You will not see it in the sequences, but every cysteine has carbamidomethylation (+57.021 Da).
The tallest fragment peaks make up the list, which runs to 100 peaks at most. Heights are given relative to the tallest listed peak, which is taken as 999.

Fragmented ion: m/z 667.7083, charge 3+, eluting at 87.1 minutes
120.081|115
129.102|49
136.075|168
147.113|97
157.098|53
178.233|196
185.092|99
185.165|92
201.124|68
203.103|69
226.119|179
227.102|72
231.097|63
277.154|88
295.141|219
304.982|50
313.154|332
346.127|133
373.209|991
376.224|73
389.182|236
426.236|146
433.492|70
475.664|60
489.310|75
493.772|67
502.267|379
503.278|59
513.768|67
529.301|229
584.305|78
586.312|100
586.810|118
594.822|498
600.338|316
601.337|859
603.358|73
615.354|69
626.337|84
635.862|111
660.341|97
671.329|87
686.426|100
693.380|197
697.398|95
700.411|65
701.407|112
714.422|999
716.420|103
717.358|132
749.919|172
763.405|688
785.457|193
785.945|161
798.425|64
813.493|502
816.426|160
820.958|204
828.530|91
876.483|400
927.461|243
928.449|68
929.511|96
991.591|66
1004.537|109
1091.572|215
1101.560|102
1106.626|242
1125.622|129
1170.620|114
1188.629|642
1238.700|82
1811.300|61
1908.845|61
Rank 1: PQYLVLVPSQLYAGVPEK
Certainty: near certain, 99%
PTMs: none | Molecular formula: C95H149N21O26 | Monoisotopic mass: 2000.0983 Da | Measured neutral mass: 2000.103 Da
Peak identities:
- 714.42: b6
- 373.21: y3
- 601.34: b5
- 763.41: y7
- 1188.63: y11
- 813.49: b7
- 594.82: y11++
- 876.48: y8
- 502.27: b4
- 313.15: PSQ internal
- 600.34: y6
- 389.18: b3
- 529.30: y5
- 295.14: PSQ-H2O internal
- 1091.57: y10
- 226.12: b2
- 136.08: Y immonium
- 426.24: PSQL internal
- 1125.62: b10
- 586.81: y11-NH3++ M+1
- 1170.62: y11-H2O
- 1004.54: y9
- 586.31: y11-NH3++
- 686.43: a6
- 185.09: PS internal
- 660.34: PSQLYA internal
- 147.11: y1
- 697.40: b6-NH3
- 277.15: YL internal
- 1238.70: b11
- 584.31: b5-NH3
- 489.31: YLVL internal
- 376.22: YLV internal
- 227.10: PE internal
- 493.77: y9-H2O++
- 157.10: GV internal
- 129.10: y1-H2O

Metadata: Proteins were proteolysed with trypsin. Measured on Orbitrap Fusion Lumos (HCD).